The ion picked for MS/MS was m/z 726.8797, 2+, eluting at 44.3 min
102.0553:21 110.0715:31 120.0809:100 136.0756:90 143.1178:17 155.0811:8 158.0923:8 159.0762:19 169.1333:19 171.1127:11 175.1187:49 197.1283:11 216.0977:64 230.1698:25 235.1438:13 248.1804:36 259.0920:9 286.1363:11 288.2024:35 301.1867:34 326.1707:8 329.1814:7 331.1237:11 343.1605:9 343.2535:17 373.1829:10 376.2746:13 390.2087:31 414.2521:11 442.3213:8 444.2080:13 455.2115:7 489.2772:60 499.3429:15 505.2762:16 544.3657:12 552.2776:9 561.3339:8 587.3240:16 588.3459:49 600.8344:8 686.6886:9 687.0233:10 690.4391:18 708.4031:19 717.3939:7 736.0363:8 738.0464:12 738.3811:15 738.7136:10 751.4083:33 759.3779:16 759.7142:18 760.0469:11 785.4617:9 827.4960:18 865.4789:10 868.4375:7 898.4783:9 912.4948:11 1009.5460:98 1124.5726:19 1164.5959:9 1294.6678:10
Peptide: TGGIDPGFFTATIR (0.99)
PTMs: none
Precursor mass error: +2.7 ppm
Intensity explained: 40%
Bonds covered: 9 of 13
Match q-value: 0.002
Neutral mass: 1451.745 Da
Ion assignments: 120.0809 is immonium F; 158.0923 is y1-NH3+; 159.0762 is b2+; 175.1187 is y1+; 216.0977 is b3+; 288.2024 is y2+; 301.1867 is a4+; 326.1707 is internal-IDP; 329.1814 is b4+; 343.1605 is internal-GGID; 444.2080 is b5+; 505.2762 is y9++; 561.3339 is y5+; 708.4031 is y6+; 912.4948 is y8+; 1009.5460 is y9+; 1124.5726 is y10+; 1294.6678 is y12+

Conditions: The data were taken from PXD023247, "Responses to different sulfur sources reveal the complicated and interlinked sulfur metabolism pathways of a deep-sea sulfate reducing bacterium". Source organism: Oceanidesulfovibrio marinus. Digestion enzyme: trypsin. Instrument: Q Exactive Plus; fragmentation: HCD.